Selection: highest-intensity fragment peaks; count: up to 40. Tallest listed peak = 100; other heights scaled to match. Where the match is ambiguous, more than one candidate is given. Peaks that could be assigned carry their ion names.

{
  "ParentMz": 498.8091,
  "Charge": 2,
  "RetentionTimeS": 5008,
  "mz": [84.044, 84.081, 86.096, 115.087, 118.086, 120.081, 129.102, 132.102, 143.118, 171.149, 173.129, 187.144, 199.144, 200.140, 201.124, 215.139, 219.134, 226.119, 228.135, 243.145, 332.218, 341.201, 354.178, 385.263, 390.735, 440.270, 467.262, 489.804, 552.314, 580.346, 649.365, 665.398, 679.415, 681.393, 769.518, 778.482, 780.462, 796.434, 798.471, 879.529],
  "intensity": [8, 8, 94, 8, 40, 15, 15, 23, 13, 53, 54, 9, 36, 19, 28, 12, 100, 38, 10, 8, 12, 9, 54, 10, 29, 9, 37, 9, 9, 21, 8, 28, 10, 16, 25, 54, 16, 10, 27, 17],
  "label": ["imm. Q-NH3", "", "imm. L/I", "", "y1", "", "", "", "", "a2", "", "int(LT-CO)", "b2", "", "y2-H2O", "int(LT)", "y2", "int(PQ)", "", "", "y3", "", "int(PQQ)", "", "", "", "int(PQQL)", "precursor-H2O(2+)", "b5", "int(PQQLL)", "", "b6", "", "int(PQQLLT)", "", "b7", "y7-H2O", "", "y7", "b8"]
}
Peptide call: VVPQQLLTV 0.99
PTMs: none | Formula: C46H81N11O13 | Calculated mass: 995.6015 Da | Error: +2.1 ppm | Intensity explained: 72% | Backbone bonds with an ion: 5 of 8 | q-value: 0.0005 | Taxon: Homo sapiens | Neutral mass: 995.604 Da | Stretches of unproven order: P3-Q5

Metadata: Organism of origin: Homo sapiens. Sample conditions: run type: fraction series; strain: SK-N-MC expressing HLA-A*02:01; material: cells; health: Ewing sarcoma; treatment: interferon gamma; dose: 100 IU/mL; time: 24 h; extract: HLA class I peptides (bb7.2 immunoprecipitation); fraction: 4. Digestion protocol: none (no protease). Instrument: Orbitrap Fusion, HCD.